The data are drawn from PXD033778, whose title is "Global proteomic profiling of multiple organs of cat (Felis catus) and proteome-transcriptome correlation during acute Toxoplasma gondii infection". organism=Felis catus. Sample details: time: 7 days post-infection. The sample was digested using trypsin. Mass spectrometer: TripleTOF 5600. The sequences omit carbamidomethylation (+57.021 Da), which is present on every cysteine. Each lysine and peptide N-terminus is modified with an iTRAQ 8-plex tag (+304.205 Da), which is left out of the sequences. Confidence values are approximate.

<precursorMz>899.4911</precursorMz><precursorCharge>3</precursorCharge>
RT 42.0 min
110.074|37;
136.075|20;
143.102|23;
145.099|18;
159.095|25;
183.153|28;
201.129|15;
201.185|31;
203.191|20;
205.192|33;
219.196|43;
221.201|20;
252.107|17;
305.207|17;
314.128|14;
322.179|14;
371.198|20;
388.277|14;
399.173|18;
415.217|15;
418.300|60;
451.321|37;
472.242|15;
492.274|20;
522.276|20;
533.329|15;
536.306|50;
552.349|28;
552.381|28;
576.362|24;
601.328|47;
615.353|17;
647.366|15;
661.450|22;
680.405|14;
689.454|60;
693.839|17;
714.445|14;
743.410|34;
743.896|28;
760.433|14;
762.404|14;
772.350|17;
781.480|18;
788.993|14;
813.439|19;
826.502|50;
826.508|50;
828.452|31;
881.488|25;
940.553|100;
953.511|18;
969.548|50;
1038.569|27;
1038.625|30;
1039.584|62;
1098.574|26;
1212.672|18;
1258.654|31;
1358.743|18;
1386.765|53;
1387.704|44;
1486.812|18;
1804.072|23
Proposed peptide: LTGLHNMWEVLESTTQTK
Confidence in the match: high
PTMs: only the fixed ones
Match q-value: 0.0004
Protein's organism: Felis catus
Order taken from the database: T2-G3, W8-L11, S13-T14, T15-T17
What each peak is: 940.553 -> b6 | 689.454 -> b4 | 418.300 -> b1 | 969.548 -> y6 | 826.508 -> b5 | 536.306 -> b7 2+ | 110.074 -> immonium H | 451.321 -> y1 | 1098.574 -> y7 | 159.095 -> immonium W | 576.362 -> b3 | 813.439 -> y11 2+ | 781.480 -> y4 | 647.366 -> y9-NH3 2+